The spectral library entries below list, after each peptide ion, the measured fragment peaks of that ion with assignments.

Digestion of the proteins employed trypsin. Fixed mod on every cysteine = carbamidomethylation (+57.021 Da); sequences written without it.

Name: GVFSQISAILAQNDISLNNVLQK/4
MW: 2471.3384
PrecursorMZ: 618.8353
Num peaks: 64
86.103 40
87.063 7
120.084 14
129.106 29
147.117 10
157.100 12 b(2)
200.102 9
201.120 9
216.096 8
229.090 7
235.109 7
257.159 9 y(2)-H2O
258.142 10 y(2)-NH3
272.157 9
275.173 15 y(2)
304.166 7 b(3)
313.189 7 internal-LAQ
328.167 8
341.101 7
343.158 10
353.224 7
363.167 9 internal-FSQ
388.252 21 y(3)
412.149 9
429.170 20 internal-AQND
487.317 11 y(4)
514.252 7
528.272 8
528.294 9
542.255 22
563.282 7
584.341 9 y(5)-NH3
601.360 21 y(5)
616.301 10
624.349 7
632.327 14
632.345 11 b(6)
634.321 9
715.391 33
715.411 36 y(6)
724.375 9
747.406 17
772.382 10
772.414 18 b(8)-H2O
790.412 22 b(8)
813.402 12
828.468 18
828.501 13 y(7)
885.481 12 b(9)-H2O
898.500 7 y(8)-NH3
903.451 10
903.480 21 b(9)
903.516 11
915.508 100
915.537 29 y(8)
916.487 8
916.558 15
1028.610 15 y(9)
1143.610 8
1257.664 18 y(11)
1367.744 8 y(12)-H2O
1368.740 8 y(12)-H2O 13C
1456.761 8 y(13)
1569.835 10 y(14)
Probability: 0.99

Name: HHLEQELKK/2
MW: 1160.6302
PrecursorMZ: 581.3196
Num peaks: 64
84.081 16 Imm-K-NH3
110.069 28 Imm-H
129.100 41
130.088 13 y(1)-NH3
136.069 12
147.108 12
175.117 8
202.114 13
223.147 11
242.183 11
245.122 18
247.132 8 a(2)
251.152 16
258.083 8
258.100 28
258.115 10
275.127 69 b(2)
275.207 16 y(2)
301.188 17
320.157 10
362.177 8
370.201 25 b(3)-H2O
388.291 18 y(3)
408.182 26
425.234 16
467.215 8
479.254 10
480.281 15
500.244 21
512.789 15 y(8)++
512.809 30
526.881 13
526.904 33
527.873 10
527.885 21
546.255 16
546.632 16
546.950 11
563.244 12
564.294 10
613.315 10
637.296 21
645.320 15 b(5)
750.404 15
774.338 33 b(6)
774.377 8
774.421 8 y(6)
860.449 8
870.419 10 b(7)-NH3
887.451 34 b(7)
887.514 39 y(7)
887.542 13
888.565 10
1015.534 25 b(8)
1024.571 15 y(8)
1025.553 8
1025.590 33
1025.619 11
1034.460 12
1071.712 10
1125.598 16
1143.651 21
1162.650 100
1435.741 13
Probability: 0.99

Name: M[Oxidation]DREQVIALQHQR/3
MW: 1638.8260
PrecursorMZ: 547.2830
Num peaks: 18
122.994 9
129.103 10
157.134 9
175.119 11 y(1)
209.724 10
345.257 12
366.258 14
376.273 15
568.297 30 y(4)
648.760 19
676.270 65 b(5)
681.381 23 y(5)
752.419 100 y(6)
775.337 23 b(6)
865.494 28 y(7)
921.717 14
1095.955 17
1237.199 17
Probability: 0.99